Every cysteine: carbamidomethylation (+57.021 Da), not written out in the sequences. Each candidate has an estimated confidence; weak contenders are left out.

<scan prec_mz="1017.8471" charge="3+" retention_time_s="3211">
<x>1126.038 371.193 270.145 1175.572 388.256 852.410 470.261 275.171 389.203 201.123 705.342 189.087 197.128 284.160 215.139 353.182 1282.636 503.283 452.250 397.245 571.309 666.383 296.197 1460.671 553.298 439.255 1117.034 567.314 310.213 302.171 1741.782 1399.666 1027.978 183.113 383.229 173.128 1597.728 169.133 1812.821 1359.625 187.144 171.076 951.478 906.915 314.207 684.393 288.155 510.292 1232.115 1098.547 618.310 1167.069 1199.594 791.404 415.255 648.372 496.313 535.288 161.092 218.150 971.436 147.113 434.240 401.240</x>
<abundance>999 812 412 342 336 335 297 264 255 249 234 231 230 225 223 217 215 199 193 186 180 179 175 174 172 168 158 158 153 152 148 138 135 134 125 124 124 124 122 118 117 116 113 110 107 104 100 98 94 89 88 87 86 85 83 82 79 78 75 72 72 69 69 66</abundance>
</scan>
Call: STVTVTIVPVLEAGSHTCTFVFSDDLGAK
Estimated confidence: very strong
Alternatives: none
Modifications: only the fixed ones
Elemental formula: C135H215N33O45S
Theoretical neutral mass: 3050.5271 Da
Error: -2.5 ppm
Explained intensity: 84%
Bond coverage: 25 of 28
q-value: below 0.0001
Order not fixed by the main ion series: S1-T2, P9-V10, G14-S15
Annotation: 147.113 (y1), 161.092 (a2), 169.133 (internal-VP-CO), 171.076 (b2-H2O), 187.144 (internal-TI-CO), 189.087 (b2), 197.128 (internal-VP), 201.123 (y2-NH3), 215.139 (internal-TI), 218.150 (y2), 270.145 (b3-H2O), 275.171 (y3), 284.160 (internal-TVT-H2O), 288.155 (b3), 296.197 (internal-VPV), 302.171 (internal-TVT), 310.213 (internal-IVP), 314.207 (internal-VTI), 371.193 (b4-H2O), 388.256 (y4), 389.203 (b4), 401.240 (internal-TVTV), 415.255 (internal-TVTI), 439.255 (internal-PVLE), 470.261 (b5-H2O), 503.283 (y5), 510.292 (internal-PVLEA), 567.314 (internal-PVLEAG), 571.309 (b6-H2O), 618.310 (y6), 684.393 (b7-H2O), 705.342 (y7), 852.410 (y8), 906.915 (y17++), 951.478 (y9), 971.436 (y18++), 1027.978 (y19++), 1098.547 (y10), 1117.034 (y21-H2O++), 1126.038 (y21++), 1167.069 (y22-NH3++), 1175.572 (y22++), 1199.594 (y11), 1232.115 (y23++), 1282.636 (y24++), 1359.625 (y12), 1460.671 (y13), 1597.728 (y14), 1741.782 (y16), 1812.821 (y17)

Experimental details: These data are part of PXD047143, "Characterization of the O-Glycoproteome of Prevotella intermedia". The sample derives from Prevotella intermedia ATCC 25611 = DSM 20706. Sample details: strain: ATCC 25611. Digestion enzyme: trypsin. Instrument used: Orbitrap Fusion Lumos.